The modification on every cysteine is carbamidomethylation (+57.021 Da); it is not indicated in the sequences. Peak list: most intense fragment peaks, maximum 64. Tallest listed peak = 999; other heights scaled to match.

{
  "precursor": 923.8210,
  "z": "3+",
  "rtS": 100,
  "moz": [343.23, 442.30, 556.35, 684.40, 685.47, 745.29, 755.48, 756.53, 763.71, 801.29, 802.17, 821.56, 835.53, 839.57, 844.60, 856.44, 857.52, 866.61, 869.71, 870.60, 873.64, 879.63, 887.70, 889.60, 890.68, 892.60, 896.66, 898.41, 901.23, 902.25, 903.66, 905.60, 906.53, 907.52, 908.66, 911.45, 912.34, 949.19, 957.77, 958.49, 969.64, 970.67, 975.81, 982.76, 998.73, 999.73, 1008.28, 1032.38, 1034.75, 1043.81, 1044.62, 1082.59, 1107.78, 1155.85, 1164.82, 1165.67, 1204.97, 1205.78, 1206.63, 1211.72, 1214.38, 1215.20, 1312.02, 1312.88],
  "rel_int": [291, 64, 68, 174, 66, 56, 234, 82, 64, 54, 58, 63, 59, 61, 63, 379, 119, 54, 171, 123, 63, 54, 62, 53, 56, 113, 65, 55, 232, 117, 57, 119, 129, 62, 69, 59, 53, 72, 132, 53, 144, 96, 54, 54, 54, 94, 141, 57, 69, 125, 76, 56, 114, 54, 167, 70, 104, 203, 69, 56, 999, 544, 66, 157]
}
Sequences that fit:
1. GQKPAEGYNIQQMLEILTAQNVPVK (confidence 0.90)
Calculated mass: 2768.4531 Da
Precursor mass error: -4.3 ppm
Share of listed intensity explained: 48%
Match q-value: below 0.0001
Fragment annotation:
mz,ion
343.23,y3
442.30,y4
556.35,y5
684.40,y6
755.48,y7
969.64,y9
1082.59,y10
1211.72,y11
844.60,b15²⁺
901.23,b16²⁺
957.77,b17²⁺
1008.28,b18²⁺
1043.81,b19²⁺
1107.78,b20²⁺
1164.82,b21²⁺
1214.38,b22²⁺
856.44,y8 or y15²⁺
685.47,y6 M+1
756.53,y7 M+1
970.67,y9 M+1

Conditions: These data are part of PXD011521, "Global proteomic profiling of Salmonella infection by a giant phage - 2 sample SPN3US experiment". Cleaved with trypsin. Acquisition instrument: LTQ Orbitrap Velos. Fragment masses are of low resolution, good to about 0.5 m/z.